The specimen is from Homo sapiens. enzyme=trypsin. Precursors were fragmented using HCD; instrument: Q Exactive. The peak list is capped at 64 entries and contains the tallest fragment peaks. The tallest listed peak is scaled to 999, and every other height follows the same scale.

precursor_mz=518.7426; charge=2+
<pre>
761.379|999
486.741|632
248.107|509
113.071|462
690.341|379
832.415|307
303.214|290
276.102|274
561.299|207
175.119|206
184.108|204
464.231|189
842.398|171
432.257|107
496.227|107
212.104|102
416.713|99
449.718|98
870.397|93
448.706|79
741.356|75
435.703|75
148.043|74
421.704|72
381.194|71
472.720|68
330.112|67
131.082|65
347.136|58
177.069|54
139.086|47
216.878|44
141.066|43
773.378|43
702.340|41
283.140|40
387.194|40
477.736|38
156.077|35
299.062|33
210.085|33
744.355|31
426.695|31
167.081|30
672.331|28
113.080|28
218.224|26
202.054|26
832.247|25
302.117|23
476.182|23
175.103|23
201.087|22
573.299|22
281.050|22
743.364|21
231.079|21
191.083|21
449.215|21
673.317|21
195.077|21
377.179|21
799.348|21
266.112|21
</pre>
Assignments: {"y1 +R": 175.119, "y2 +K": 303.214, "y3 +E": 432.257, "y4 +E": 561.299, "y5 +E": 690.341, "y6 +A": 761.379, "y6++": 381.194, "y7 +A": 832.415, "y7++": 416.713, "b2 +[Carbamidomethyl]-M[Oxidation]A": 276.102, "b3 +A": 347.136, "b4 +E": 476.182, "y5-H2O": 672.331, "y5-NH3": 673.317, "y6-H2O": 743.364, "y6-NH3": 744.355, "b2-CH4SO": 212.104, "b3-CH4SO": 283.140, "a1": 177.069, "a2": 248.107, "parent-CH4SO++": 486.741, "internal-AE": 201.087}
Plausible peptides:
1) [Carbamidomethyl]-M[Oxidation]AAEEEKR | 0.90
Modified residues: carbamidomethylation on the N-terminus and oxidation on M1; Elemental formula: C40H69N13O17S; Theoretical neutral mass: 1035.4655 Da; Precursor error: +5.0 ppm; Cleavages seen: 7 of 7; Source protein: Adenylosuccinate lyase (ADSL, P30566); Species: Homo sapiens; Order not fixed by the main ion series: none